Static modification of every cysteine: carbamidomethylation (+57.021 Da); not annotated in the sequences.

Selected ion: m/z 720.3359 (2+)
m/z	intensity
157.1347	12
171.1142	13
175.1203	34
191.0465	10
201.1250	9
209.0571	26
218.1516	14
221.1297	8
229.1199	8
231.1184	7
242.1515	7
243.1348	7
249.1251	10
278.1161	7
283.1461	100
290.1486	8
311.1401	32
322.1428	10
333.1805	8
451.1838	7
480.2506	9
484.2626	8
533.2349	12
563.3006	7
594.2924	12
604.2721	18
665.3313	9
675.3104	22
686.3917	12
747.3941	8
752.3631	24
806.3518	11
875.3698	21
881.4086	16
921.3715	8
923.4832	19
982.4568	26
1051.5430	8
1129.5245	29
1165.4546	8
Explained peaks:
m/z 218.1516: y2+
m/z 333.1805: y3+
m/z 480.2506: y4+
m/z 594.2924: y5+
m/z 665.3313: y6+
m/z 752.3631: y7+
m/z 881.4086: y8+
m/z 982.4568: y9+
m/z 1129.5245: y10+
m/z 311.1401: b2+
m/z 201.1250: y2-NH3+
m/z 283.1461: a2+
m/z 221.1297: int FT-CO
m/z 249.1251: int FT
Best hit: FYFTESANFDAK (prob. 90%)
Molecular formula: C68H90N14O21 | Mass error: +11.6 ppm | Explained intensity: 49% | Bond coverage: 9 of 11 | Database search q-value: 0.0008 | Protein: Serpin domain-containing protein (693100, A0A8R2QXL9) | Observed mass: 1438.657 Da | Stretches of unproven order: F1-Y2, A11-K12

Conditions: Sample source (organism): Bombyx mori. Conditions of this sample: material: whole animal; time: egg, freshly laid (white); stage: egg. Protease used: trypsin. Instrument used: Orbitrap Exploris 480. Fragmentation used: HCD.